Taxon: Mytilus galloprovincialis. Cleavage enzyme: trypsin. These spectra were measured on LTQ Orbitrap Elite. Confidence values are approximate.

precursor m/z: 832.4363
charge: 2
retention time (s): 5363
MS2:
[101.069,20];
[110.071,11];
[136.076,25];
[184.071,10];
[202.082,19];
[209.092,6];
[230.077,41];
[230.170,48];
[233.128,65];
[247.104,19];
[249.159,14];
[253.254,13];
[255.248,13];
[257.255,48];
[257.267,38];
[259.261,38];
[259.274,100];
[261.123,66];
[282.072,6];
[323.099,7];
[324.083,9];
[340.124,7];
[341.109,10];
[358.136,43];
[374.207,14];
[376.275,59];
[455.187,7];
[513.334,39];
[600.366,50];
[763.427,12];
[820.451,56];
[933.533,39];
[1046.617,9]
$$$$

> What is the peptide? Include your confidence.
NDQPYILGYSHK(+229.16) (high, 99%)

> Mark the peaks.
immonium Q 101.069 | immonium H 110.071 | immonium Y 136.076 | a2 202.082 | b2 230.077 | tag ion 230.170 | internal PY-28 233.128 | internal PY 261.123 | b3-18 340.124 | b3-17 341.109 | b3 358.136 | internal PYI 374.207 | y1 376.275 | b4 455.187 | y2 513.334 | y3 600.366 | y4 763.427 | y5 820.451 | y6 933.533 | y7 1046.617

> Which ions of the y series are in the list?
y1, y2, y3, y4, y5, y6 and y7.

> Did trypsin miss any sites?
No, none.